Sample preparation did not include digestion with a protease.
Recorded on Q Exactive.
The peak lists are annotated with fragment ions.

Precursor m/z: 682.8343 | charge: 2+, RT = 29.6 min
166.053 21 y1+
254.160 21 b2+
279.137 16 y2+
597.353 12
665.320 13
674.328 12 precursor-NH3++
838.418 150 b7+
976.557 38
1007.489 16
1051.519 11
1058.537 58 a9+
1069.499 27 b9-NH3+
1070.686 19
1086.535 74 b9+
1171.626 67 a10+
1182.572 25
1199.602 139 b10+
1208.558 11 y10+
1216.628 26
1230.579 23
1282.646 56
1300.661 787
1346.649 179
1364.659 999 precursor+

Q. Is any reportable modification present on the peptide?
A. Yes, the peptide is modified: oxidation on M11.

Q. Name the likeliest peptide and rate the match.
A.
1) RPRPSEDTFLM[Oxidation], probability 0.99

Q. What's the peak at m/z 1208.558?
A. The peak at m/z 1208.558 is y10+: the last 10 residues (PRPSEDTFLM), charge 1+.

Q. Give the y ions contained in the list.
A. y1, y2 and y10.